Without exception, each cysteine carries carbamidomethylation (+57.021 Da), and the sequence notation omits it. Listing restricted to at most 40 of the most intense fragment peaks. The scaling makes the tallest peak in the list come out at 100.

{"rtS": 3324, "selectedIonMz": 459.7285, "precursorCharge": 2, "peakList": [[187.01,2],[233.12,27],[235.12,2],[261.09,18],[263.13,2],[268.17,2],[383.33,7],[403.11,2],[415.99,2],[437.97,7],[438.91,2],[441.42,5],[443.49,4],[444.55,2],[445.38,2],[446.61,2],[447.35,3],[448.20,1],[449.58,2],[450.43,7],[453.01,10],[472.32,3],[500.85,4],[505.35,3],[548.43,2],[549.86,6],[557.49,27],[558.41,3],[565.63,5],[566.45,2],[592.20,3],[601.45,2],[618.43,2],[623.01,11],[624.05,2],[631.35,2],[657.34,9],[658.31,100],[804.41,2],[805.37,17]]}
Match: IFGEMADK[Label:13C(6)15N(2)] 0.98
Modified residues: a heavy SILAC label on K8
Calculated mass: 917.4408 Da
Precursor mass error: +1.8 ppm
Matched intensity: 54%
Bonds covered: 4 of 7
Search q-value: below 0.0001
Protein: Isoleucine--tRNA ligase (ileS, A6QG93)
Taxon: Staphylococcus aureus
Peak identities: y(4) 472.32, y(5) 601.45, y(6) 658.31, y(7) 805.37, b(2) 261.09, b(4) 447.35, a(2) 233.12, b(4) M+1 448.20

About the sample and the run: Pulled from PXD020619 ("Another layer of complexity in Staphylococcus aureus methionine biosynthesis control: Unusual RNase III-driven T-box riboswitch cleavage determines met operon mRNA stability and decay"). This one is from Staphylococcus aureus subsp. aureus str. Newman. Digest: trypsin. Fragmentation was carried out by CID. Fragment m/z values are accurate only to about 0.5.